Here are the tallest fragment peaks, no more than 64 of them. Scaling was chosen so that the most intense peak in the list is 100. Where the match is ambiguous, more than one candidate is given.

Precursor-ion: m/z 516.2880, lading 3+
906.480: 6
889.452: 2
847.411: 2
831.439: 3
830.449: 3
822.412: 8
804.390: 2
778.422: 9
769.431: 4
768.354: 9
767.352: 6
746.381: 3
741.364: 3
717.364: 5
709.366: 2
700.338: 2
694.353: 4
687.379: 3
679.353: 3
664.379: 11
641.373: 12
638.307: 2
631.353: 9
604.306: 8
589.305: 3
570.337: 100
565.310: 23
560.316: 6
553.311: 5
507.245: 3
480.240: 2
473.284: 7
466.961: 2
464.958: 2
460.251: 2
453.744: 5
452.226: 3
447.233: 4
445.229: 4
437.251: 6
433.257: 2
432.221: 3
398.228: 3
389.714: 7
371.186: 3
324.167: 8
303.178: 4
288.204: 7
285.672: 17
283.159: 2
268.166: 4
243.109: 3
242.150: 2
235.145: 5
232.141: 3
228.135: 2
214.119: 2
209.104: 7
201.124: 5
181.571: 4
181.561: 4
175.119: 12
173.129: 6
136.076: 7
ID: VSHIQVNQAPK[+42.0106]QR
Assignment confidence: firm, 99%
Formula: C66H111N23O20; Bond coverage: 10 of 12; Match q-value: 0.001; Cleavage: one end was not made by the enzyme
Identified fragments: 175.119 y1, 303.178 y2, 473.284 y3, 570.337 y4, 285.672 y4^2+, 641.373 y5, 769.431 y6, 324.167 b3, 437.251 b4, 565.310 b5, 283.159 b5^2+, 664.379 b6, 778.422 b7, 389.714 b7^2+, 906.480 b8, 453.744 b8^2+, 553.311 y4-NH3, 889.452 b8-NH3, 445.229 b8-NH3^2+, 214.119 int(VN), 228.135 int(QV), 242.150 int(IQ), 243.109 int(NQ), 268.166 int(PK[+42.0106])

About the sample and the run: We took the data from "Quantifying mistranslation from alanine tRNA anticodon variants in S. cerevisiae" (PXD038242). The biological material was derived from Saccharomyces cerevisiae. Conditions of this sample: material: cells; medium: medium lacking leucine and uracil. Enzyme used for proteolysis: trypsin. The mass spectrometer used was Orbitrap Eclipse, with HCD as the fragmentation method.